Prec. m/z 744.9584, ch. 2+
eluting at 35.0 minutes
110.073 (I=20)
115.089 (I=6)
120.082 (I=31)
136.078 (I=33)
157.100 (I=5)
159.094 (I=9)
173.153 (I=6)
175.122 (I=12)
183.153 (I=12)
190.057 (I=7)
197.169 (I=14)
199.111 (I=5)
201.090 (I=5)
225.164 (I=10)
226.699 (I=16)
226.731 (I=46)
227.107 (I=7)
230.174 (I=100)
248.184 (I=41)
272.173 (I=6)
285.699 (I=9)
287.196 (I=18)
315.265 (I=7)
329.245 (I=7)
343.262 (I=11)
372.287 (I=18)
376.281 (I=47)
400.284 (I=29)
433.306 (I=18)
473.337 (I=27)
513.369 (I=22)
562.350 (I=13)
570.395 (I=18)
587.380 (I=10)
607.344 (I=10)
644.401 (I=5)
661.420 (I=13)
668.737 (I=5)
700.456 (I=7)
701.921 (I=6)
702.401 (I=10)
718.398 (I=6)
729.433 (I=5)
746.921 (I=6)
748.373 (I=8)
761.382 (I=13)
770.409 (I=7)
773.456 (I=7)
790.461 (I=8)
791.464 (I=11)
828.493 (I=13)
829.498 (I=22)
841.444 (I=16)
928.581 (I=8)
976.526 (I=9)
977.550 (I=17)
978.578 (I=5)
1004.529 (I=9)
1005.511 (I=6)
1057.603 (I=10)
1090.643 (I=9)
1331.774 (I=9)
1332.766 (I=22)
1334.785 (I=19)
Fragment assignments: 376.281 = y(1) +K[TMT6plex] | 433.306 = y(2) +G | 562.350 = y(3) +E | 661.420 = y(4) +V | 790.461 = y(5) +E | 287.196 = b(1) +[TMT6plex]-G | 400.284 = b(2) +I | 513.369 = b(3) +L | 828.493 = b(5) +WE | 644.401 = y(4)-NH3 | 372.287 = a(2) | 159.094 = imm W | 230.174 = cleaved tag
Call: [TMT6plex]-GILWEVEGK[TMT6plex]
Confidence: confident, 99%
Could also be: none
Modifications: a TMT 6/10/11-plex tag on the N-terminus and a TMT 6/10/11-plex tag on K9; Elemental formula: C64[13C]8H115N13[15N]2O18; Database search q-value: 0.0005; Measured neutral mass: 1487.902 Da; Cleavage: one end was not made by the enzyme; Order not fixed by the main ion series: none

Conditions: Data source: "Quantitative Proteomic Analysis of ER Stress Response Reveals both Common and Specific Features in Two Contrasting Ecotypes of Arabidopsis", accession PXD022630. Source organism: Arabidopsis thaliana. enzyme=trypsin. Note that the data were acquired on Q Exactive with HCD fragmentation.